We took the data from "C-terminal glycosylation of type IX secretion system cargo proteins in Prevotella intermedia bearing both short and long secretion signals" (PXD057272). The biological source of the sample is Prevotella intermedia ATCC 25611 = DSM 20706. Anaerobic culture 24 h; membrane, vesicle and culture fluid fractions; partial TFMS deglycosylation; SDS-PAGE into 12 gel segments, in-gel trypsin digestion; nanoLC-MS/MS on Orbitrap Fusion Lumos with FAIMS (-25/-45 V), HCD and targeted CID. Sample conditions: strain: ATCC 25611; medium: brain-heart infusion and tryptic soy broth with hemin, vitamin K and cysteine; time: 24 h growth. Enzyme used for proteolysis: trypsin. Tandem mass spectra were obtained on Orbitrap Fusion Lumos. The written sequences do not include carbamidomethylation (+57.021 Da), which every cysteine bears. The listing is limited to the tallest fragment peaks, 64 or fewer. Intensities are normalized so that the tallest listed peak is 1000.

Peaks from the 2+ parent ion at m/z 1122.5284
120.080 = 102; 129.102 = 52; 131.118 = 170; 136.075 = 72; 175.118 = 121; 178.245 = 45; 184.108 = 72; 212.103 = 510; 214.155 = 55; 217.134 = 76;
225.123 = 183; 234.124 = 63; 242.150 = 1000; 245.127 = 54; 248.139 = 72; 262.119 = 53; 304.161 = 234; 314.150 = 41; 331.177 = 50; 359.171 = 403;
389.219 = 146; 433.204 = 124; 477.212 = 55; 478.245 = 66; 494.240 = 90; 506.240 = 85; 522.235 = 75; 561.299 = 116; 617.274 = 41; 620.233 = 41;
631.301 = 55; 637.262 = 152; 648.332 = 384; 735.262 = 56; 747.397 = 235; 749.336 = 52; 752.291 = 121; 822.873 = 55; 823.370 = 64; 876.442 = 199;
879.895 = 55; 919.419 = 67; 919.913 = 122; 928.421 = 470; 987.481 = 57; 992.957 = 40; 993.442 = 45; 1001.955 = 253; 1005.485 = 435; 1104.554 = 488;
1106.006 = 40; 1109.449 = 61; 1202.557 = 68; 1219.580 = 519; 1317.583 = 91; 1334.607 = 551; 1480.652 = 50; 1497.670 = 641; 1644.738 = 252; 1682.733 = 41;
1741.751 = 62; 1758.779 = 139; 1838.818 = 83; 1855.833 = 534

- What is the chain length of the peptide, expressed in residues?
  Residues: 18.

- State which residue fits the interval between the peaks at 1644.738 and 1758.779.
  The separation is 114.041, consistent with asparagine (N) at residue mass 114.043.

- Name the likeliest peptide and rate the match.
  {"IQFPNFYDDVEEVSKEER": 0.99}

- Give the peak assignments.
  imm(F) = 120.080 | imm(Y) = 136.075 | y1 = 175.118 | int PN-CO = 184.108 | int PN = 212.103 | a2 = 214.155 | int FP-CO = 217.134 | b2-NH3 = 225.123 | int NF-CO = 234.124 | b2 = 242.150 | int FP = 245.127 | int NF = 262.119 | y2 = 304.161 | int FPN = 359.171 | b3 = 389.219 | y3 = 433.204 | int FPNF = 506.240 | int PNFY = 522.235 | y4 = 561.299 | y5-NH3 = 631.301 | int PNFYD = 637.262 | y5 = 648.332 | y12++ = 749.336 | int PNFYDD = 752.291 | y13++ = 822.873 | y13++ M+1 = 823.370 | y7 = 876.442 | y14++ = 879.895 | y15-H2O++ = 919.419 | y15-NH3++ = 919.913 | y15++ = 928.421 | y8-H2O = 987.481 | y16-H2O++ = 992.957 | y16-NH3++ = 993.442 | y16++ = 1001.955 | y8 = 1005.485 | y9 = 1104.554 | y10-NH3 = 1202.557 | y10 = 1219.580 | y11-NH3 = 1317.583 | y11 = 1334.607 | y13 = 1644.738 | y14-NH3 = 1741.751 | y14 = 1758.779 | y15-NH3 = 1838.818 | y15 = 1855.833

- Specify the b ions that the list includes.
  b2 and b3.

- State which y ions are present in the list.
  y1, y2, y3, y4, y5, y7, y8, y9, y10, y11, y12, y13, y14, y15 and y16.